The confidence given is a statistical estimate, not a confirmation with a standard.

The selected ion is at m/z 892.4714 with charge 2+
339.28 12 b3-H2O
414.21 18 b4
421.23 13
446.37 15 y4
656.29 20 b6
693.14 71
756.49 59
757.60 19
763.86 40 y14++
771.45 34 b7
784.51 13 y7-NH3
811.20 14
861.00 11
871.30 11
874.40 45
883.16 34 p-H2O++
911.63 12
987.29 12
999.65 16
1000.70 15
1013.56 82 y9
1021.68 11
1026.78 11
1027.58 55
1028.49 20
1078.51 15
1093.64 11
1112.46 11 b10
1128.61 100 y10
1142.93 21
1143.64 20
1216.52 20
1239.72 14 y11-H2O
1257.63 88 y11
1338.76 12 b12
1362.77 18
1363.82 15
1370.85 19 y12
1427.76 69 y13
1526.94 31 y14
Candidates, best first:
1. [Carbamidomethyl]-LSVGLEDPDELIADIK [50%]
Observed mass: 1782.928 Da

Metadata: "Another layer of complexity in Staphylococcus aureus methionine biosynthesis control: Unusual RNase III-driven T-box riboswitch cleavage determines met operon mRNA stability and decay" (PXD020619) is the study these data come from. The sample analysed here came from Staphylococcus aureus subsp. aureus str. Newman. Experimental condition: strain: Newman; material: cells; medium: chemically defined medium without methionine; treatment: methionine addition after methionine deprivation; dose: 10 mM methionine; time: 240 min after methionine addition; method: Orbitrap Elite, label-free. The proteins had been digested by trypsin. The fragments were produced by CID. Fragment masses are of low resolution, good to about 0.5 m/z.